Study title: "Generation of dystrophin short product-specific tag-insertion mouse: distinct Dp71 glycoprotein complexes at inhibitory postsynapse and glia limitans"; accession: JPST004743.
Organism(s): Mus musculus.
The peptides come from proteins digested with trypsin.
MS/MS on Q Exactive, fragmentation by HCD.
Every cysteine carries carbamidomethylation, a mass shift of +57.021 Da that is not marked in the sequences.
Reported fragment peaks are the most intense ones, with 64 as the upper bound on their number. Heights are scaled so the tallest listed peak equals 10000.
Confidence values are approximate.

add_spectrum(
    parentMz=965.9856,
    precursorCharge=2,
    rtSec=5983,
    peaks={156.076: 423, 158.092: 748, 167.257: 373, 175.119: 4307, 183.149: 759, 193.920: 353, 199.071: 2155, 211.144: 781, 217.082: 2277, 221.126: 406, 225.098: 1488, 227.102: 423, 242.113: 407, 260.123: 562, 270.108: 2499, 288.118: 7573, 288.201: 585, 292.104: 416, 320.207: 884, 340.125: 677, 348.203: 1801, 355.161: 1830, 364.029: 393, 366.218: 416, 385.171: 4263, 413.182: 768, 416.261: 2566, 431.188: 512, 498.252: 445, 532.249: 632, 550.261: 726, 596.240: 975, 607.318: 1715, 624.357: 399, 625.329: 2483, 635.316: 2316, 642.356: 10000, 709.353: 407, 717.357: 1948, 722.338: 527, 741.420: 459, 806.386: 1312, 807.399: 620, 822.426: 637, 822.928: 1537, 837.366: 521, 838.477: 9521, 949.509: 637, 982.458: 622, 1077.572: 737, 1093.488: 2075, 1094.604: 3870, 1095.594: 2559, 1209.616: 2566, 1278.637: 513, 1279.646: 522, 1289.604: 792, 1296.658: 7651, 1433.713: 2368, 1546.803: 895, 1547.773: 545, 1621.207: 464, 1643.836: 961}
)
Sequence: (fo)-STAPLHSDQQPVPEQLR
Certainty: probable
Close rivals: nothing close
PTMs: formylation on the N-terminus
Molecular formula: C82H131N25O29
Matched intensity: 86%
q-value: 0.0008
Protein match: Diacylglycerol kinase zeta (Dgkz, Q80UP3)
Protein positions: 630-646
Neutral mass: 1929.957 Da
Residues whose order the peaks leave open: S1-T2, P13-E14
Interpreted peaks: y1-NH3 at 158.092, y1 at 175.119, internal PL-CO at 183.149, b2-H2O at 199.071, internal PL at 211.144, b2 at 217.082, internal HS at 225.098, internal PE at 227.102, a3 at 260.123, b3-H2O at 270.108, b3 at 288.118, y2 at 288.201, internal HSD at 340.125, internal PLH at 348.203, internal PEQ at 355.161, b4 at 385.171, y3 at 416.261, b5 at 498.252, internal PLHSD at 550.261, a6 at 607.318, y5-H2O at 624.357, y5-NH3 at 625.329, b6 at 635.316, y5 at 642.356, y12²⁺ at 717.357, b7 at 722.338, y6 at 741.420, y14²⁺ at 822.426, b8 at 837.366, y7 at 838.477, y8-NH3 at 949.509, y9-NH3 at 1077.572, b10 at 1093.488, y9 at 1094.604, y10 at 1209.616, y11-H2O at 1278.637, y11-NH3 at 1279.646, b12 at 1289.604, y11 at 1296.658, y12 at 1433.713, y13 at 1546.803, y14 at 1643.836